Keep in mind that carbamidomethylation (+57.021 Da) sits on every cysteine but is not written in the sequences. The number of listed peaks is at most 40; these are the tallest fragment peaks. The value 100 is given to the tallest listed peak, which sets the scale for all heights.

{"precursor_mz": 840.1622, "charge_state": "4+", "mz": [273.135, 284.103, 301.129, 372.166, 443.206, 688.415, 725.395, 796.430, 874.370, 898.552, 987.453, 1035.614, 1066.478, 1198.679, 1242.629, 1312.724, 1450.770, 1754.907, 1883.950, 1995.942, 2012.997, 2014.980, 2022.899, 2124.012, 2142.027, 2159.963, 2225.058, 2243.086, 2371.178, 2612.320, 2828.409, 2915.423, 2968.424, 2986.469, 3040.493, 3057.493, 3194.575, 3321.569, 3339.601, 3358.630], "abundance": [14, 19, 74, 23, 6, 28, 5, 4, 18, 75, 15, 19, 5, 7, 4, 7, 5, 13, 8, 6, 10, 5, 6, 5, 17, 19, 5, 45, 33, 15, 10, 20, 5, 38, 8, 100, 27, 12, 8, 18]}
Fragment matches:
ion	m/z
y28	3057.493
y8	898.552
b2	301.129
y19	2243.086
y27	2986.469
y20	2371.178
y6	688.415
y29	3194.575
b3	372.166
y26	2915.423
y9	1035.614
b20	2159.963
b9	874.370
y18	2142.027
y23	2612.320
b10	987.453
a2	273.135
y15	1754.907
y17	2012.997
y25	2828.409
y28-NH3	3040.493
y16	1883.950
y10	1198.679
y11	1312.724
y17-NH3	1995.942
b4	443.206
y18-H2O	2124.012
y12++	725.395
y27-H2O	2968.424
y19-H2O	2225.058
y21++	1242.629
y14++	796.430
Putative IDs:
1. YHAASTDGAIKTEEEYAAHNYHPLPVVFAR, probability 99%
Elemental formula: C152H221N41O46 | Calculated monoisotopic mass: 3356.6214 Da | Precursor error: -0.5 ppm | Matched intensity: 90% | From protein: Ornithine aminotransferase (BJF96_g1823, A0A2J8F4Y4) | Residues: 19-48 | Protein's organism: Verticillium dahliae | Measured neutral mass: 3356.620 Da | Order taken from the database: T6-D7, G8-A9, P23-L24, P25-R30

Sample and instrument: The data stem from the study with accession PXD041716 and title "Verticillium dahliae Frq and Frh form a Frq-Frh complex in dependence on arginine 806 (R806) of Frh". Organism of origin: Verticillium dahliae JR2. The sample: strain: JR2; material: mycelium; medium: simulated xylem medium; time: 2 days; extract: GFP pull-down eluate. Cleaved with trypsin. Spectrometer: Q Exactive HF. These are deconvoluted peaks, so an ion of higher charge, the precursor included, can appear at its 1+ m/z.